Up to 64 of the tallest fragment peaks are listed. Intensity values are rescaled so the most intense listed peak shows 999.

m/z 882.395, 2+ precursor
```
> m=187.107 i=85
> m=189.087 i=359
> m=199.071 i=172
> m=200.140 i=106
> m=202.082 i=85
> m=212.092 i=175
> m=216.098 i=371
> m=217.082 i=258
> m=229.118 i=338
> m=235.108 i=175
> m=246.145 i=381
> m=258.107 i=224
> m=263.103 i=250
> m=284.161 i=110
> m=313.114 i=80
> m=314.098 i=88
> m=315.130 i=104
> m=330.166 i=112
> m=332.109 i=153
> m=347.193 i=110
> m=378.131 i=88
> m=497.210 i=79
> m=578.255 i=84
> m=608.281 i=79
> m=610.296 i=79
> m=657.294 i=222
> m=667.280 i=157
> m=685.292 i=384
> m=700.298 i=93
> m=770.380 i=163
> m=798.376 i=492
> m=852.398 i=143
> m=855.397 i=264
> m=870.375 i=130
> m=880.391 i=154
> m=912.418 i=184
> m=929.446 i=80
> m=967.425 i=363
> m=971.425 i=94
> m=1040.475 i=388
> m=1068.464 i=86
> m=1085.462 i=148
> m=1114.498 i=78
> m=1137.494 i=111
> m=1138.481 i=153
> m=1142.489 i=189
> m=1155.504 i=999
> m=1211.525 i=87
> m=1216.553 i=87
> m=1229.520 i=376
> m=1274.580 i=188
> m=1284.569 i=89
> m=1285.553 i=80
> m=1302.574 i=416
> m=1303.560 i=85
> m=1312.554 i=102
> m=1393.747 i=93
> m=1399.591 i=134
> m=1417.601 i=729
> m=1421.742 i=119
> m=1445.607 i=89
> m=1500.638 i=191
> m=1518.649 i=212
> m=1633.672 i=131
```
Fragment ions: y2 +NL = 246.145; y3 +T = 347.193; y11 = 1216.553; b2 +ST = 189.087; b7 = 685.292; b8 +L = 798.376; b9 +G = 855.397; b10 +G = 912.418; b11 +Q = 1040.475; b12 +D = 1155.504; b12++ = 578.255; b13 +F = 1302.574; b14 +D = 1417.601; b15 +T = 1518.649; y2-NH3 = 229.118; y3-NH3 = 330.166; b3-H2O = 258.107; b4-H2O = 315.130; b7-H2O = 667.280; b12-H2O = 1137.494; b12-NH3 = 1138.481; b13-H2O = 1284.569; b13-NH3 = 1285.553; b14-H2O = 1399.591; b14-H2O++ = 700.298; b15-H2O = 1500.638; a7 = 657.294; a8 = 770.380; a13 = 1274.580; internal DT-H2O = 199.071; internal NT = 216.098; internal DT = 217.082; internal DF-CO = 235.108; internal DF = 263.103; internal DFD = 378.131
Proposed sequence: STSGNTHLGGQDFDTNL (almost certain)
Modified residues: none | Formula: C72H110N22O30 | Intensity explained: 71% | Observed mass: 1762.775 Da | Peptide ends: one end was not made by the enzyme

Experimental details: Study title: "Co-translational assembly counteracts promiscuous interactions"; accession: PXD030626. Sample origin: Saccharomyces cerevisiae. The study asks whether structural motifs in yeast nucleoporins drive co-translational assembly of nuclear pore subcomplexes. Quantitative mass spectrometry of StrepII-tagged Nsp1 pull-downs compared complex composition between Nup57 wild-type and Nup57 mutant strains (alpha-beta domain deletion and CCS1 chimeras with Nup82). The sample: material: affinity pull-down eluate. The enzyme used for digestion was trypsin. The experiment used Orbitrap Fusion Lumos as its mass spectrometer. The peak lists were processed by MaxQuant, which moves fragments of known charge to their 1+ m/z.